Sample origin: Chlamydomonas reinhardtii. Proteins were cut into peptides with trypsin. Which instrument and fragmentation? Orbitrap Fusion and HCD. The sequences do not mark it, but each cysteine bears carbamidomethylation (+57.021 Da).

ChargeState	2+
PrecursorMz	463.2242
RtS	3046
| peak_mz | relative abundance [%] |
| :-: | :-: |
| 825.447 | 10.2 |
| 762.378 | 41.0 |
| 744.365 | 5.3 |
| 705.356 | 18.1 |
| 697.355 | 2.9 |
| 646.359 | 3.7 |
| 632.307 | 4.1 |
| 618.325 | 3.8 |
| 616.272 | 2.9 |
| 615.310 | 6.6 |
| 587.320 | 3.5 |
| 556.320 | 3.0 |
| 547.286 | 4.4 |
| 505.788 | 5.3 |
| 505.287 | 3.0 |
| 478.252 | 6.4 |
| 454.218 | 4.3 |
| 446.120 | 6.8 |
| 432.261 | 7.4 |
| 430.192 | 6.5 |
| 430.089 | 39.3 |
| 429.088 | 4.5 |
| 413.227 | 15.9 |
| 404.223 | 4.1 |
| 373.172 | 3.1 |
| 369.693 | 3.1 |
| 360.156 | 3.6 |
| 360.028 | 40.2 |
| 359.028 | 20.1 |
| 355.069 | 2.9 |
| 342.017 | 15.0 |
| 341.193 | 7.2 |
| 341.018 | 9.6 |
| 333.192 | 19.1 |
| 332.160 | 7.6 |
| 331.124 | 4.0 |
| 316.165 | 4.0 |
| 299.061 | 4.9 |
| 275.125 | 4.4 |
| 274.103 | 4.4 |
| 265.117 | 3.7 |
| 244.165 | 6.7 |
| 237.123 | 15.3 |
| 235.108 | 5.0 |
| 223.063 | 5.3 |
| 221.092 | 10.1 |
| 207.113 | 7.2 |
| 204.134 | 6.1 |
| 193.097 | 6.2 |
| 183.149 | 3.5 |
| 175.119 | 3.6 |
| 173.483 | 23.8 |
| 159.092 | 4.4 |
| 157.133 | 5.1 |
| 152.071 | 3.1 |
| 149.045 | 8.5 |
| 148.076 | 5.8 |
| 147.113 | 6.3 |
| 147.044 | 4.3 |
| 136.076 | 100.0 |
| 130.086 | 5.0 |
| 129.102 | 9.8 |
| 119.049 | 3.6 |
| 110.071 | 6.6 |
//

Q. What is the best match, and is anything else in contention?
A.
1) YGSADVWK (99%)

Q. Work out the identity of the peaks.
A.
y1-H2O 129.102
y1-NH3 130.086
immonium Y 136.076
y1 147.113
immonium W 159.092
a2 193.097
b2 221.092
int(SAD) 274.103
y2-NH3 316.165
int(GSAD) 331.124
y2 333.192
int(SADV) 373.172
y3 432.261
prec-H2O 2+ 454.218
y4 547.286
y5 618.325
y6 705.356
y7-H2O 744.365
y7 762.378

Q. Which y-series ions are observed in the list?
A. y1, y2, y3, y4, y5, y6 and y7.

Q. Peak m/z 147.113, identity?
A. m/z 147.113 = y1; the last residue (K), charge 1+.

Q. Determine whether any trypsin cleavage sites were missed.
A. No missed sites.

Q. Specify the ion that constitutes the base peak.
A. Peak m/z 136.076 -> immonium Y: the immonium ion of tyrosine.